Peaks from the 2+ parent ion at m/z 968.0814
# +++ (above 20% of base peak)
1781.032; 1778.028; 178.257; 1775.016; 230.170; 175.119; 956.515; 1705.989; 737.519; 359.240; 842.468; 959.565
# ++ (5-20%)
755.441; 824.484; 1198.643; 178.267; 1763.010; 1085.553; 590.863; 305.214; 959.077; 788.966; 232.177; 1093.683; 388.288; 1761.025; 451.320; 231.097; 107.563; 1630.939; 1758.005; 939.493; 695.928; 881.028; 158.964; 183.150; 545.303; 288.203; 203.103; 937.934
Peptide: (+304.21)-K(+304.21)LENSPLGEALR
Estimated confidence: almost certain
PTMs: a TMTpro tag on the N-terminus and a TMTpro tag on K1
Calculated monoisotopic mass: 1934.1446 Da
Precursor error: +1.9 ppm
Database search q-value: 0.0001
Protein match: OCIA domain-containing protein 1 (Ociad1, Q9CRD0)
Position in protein: 104-115
Labelled peaks: 175.119 y1, 288.203 y2, 359.240 y3, 545.303 y5, 755.441 y7, 842.468 y8, 956.515 y9, 1085.553 y10, 1198.643 y11, 737.519 b1, 1093.683 b4, 695.928 b7^2, 788.966 b9^2, 824.484 b10^2, 1761.025 b11, 881.028 b11^2, 939.493 y9-17, 1630.939 b10-17, 959.077 parent-18^2, 959.565 parent-17^2, 305.214 cleaved tag

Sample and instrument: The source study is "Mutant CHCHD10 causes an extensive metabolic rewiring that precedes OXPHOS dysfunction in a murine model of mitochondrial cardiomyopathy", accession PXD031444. Species sampled: Mus musculus. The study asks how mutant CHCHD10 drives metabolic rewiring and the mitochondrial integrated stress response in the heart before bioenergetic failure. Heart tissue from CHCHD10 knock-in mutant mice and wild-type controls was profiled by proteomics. Conditions of this sample: material: heart. The peptides result from digestion with trypsin. The fragmentation method was HCD, and the measurements were made on Orbitrap Fusion Lumos.